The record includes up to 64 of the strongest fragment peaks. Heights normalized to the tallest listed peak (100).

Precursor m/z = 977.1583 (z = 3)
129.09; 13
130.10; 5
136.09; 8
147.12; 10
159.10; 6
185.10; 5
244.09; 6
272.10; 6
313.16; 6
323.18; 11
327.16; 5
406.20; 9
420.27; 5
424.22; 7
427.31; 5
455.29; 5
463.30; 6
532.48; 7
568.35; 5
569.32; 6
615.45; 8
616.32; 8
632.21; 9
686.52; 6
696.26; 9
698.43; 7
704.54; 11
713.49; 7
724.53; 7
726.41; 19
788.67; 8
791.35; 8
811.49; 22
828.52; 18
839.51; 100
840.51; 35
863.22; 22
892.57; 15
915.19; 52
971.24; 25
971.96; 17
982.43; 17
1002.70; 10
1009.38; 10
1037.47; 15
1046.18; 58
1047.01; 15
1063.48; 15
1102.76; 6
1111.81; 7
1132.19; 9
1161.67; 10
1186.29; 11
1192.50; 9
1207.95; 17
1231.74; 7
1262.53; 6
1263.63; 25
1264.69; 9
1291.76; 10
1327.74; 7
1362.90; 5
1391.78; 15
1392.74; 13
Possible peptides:
#1 RGNVWLIPPQTYLQAEAEEGRNMEK, 99%
Modified residues: none
Molecular formula: C128H201N37O40S
Calculated monoisotopic mass: 2928.4552 Da
Explained intensity: 53%
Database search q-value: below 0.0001
Organism: Mus musculus
Annotation:
129.09  a1 or y1-H2O
136.09  Imm-Y
147.12  y1
159.10  Imm-W
420.27  b7++
427.31  b4
532.48  y9++
632.21  y11++ or b11++
696.26  y12++
698.43  a6
704.54  b12-H2O++
713.49  b12++
726.41  b6
811.49  a7
839.51  b7
840.51  b7 isotope
971.24  prec-H2O+++
1037.47  y18-NH3++ or y18-H2O++
1046.18  y18++
1063.48  y9
1102.76  y19++
1161.67  b10
1192.50  y10
1263.63  y11
1264.69  y11 isotope
1327.74  b23++

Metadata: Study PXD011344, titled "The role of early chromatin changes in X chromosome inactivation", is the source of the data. Origin (species): Mus musculus. Conditions of this sample: strain: TX1072 female embryonic stem cell line or derived clone; material: embryonic stem cell nuclear extract; extract: anti-FLAG immunoprecipitation, on-bead digest. Digest: trypsin. The fragmentation method was HCD, and the measurements were made on Orbitrap Fusion. Expect fragment mass errors of up to 0.5 m/z.